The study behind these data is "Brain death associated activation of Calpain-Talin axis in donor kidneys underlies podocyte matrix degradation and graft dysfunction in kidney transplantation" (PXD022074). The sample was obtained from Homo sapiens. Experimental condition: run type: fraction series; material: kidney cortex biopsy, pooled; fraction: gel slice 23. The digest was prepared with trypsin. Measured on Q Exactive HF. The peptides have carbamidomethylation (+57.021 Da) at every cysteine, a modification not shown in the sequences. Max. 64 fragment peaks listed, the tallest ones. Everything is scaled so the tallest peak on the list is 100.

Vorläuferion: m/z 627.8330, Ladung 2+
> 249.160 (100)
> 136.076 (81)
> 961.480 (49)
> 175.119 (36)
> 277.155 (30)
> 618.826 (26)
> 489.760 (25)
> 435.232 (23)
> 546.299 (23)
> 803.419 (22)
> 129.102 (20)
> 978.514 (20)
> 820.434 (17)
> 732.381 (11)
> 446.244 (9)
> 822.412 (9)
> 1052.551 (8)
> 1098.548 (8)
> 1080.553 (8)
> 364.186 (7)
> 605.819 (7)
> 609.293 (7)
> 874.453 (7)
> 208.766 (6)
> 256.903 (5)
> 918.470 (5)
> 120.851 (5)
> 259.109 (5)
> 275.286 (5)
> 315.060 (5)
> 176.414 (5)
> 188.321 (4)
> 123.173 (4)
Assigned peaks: {"136.076": "imm Y", "175.119": "y1", "249.160": "a2", "277.155": "b2", "364.186": "b3", "446.244": "y8²⁺", "489.760": "y9²⁺", "546.299": "y10²⁺", "618.826": "precursor-H2O²⁺", "732.381": "y6-NH3", "820.434": "b8", "874.453": "y8-NH3", "961.480": "y9-NH3", "978.514": "y9", "1052.551": "a10", "1080.553": "b10"}
Putative IDs: {"YLSAATGRPYR": 0.99}
Backbone bonds with an ion: 5 of 10 | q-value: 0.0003 | From protein: Protein FMC1 homolog (FMC1, Q96HJ9) | Residues: 20-30 | Taxon: Homo sapiens | Neutral mass: 1253.651 Da | Residues the ladder does not order: A4-R8, P9-Y10